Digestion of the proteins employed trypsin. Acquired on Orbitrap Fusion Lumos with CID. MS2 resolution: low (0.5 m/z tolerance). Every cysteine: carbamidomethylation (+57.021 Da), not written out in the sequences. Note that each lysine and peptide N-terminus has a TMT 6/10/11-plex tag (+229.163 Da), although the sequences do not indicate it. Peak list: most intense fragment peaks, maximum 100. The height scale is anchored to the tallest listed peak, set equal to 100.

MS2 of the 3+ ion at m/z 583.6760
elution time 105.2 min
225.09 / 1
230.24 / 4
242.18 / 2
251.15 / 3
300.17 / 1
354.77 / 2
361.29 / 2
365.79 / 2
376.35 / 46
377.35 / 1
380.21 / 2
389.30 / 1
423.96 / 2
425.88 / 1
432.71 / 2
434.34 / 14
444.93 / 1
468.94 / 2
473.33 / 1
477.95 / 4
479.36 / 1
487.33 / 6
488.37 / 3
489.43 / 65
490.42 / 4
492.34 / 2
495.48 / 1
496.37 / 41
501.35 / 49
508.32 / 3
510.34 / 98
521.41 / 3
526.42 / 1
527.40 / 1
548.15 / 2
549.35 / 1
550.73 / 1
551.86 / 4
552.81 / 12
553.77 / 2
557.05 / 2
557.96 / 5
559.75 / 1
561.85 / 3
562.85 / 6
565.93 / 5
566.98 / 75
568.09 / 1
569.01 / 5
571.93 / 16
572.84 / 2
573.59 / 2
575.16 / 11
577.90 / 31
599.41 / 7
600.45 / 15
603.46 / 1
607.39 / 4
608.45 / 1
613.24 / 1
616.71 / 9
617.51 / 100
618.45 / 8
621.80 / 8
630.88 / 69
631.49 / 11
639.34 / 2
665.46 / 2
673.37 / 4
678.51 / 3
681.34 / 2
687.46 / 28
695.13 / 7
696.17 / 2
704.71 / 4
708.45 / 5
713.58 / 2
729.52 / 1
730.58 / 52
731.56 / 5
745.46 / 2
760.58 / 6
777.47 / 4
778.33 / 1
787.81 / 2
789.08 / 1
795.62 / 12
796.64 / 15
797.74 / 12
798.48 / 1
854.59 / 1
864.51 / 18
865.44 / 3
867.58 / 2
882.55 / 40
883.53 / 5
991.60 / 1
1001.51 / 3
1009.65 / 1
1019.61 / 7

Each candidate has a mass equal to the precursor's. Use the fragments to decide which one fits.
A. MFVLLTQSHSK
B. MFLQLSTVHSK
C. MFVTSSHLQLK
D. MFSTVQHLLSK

C - MFVTSSHLQLK.

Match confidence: very strong, 99%
Explained peaks: 376.35 -> y1 | 489.43 -> y2 | 617.51 -> y3 | 730.58 -> y4 | 365.79 -> y4++ | 434.34 -> y5++ | 477.95 -> y6++ | 521.41 -> y7++ | 571.93 -> y8++ | 695.13 -> y10++ | 361.29 -> b1 | 508.32 -> b2 | 607.39 -> b3 | 708.45 -> b4 | 795.62 -> b5 | 882.55 -> b6 | 1019.61 -> b7 | 510.34 -> b7++ | 566.98 -> b8++ | 630.88 -> b9++ | 687.46 -> b10++ | 600.45 -> y3-NH3 | 713.58 -> y4-NH3 | 777.47 -> b5-H2O | 864.51 -> b6-H2O | 501.35 -> b7-H2O++ | 577.90 -> p-H2O+++ | 377.35 -> y1 13C | 608.45 -> b3 13C | 618.45 -> y3 13C | 731.56 -> y4 13C | 778.33 -> b5-H2O 13C | 865.44 -> b6-H2O 13C | 883.53 -> b6 13C